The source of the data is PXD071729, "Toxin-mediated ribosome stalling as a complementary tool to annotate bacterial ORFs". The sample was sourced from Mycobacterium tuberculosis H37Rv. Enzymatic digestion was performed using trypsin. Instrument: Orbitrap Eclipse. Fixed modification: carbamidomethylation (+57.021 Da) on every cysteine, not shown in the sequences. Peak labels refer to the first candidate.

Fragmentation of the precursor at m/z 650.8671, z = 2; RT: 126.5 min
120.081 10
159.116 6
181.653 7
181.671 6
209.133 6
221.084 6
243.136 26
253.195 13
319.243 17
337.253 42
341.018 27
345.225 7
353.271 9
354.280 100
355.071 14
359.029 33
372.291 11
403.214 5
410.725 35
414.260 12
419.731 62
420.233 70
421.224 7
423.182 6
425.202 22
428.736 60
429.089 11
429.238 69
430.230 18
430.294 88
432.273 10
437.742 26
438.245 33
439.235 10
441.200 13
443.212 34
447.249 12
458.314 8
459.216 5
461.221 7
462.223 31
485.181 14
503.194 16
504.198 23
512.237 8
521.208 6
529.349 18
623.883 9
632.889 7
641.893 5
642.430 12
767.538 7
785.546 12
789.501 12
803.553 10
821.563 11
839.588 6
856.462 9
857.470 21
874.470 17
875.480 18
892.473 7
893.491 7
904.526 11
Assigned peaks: 345.225 y3, 458.314 y4, 529.349 y5, 642.430 y6, 789.501 y7, 904.526 y8, 512.237 b5, 120.081 immonium F
Leading candidate: (-17.03)-QALTDFLAIVAR
Confidence in the match: fairly confident
Also possible: none
Modifications: cyclisation to pyroglutamate on the N-terminus; Monoisotopic mass: 1299.7187 Da; Explained intensity: 7%; Backbone bonds with an ion: 6 of 11; Protein: Uncharacterized protein (Rv1251c, O50466); Protein positions: 359-370; Neutral mass: 1299.720 Da; Order not shown by the fragments: Q1-T4, V10-R12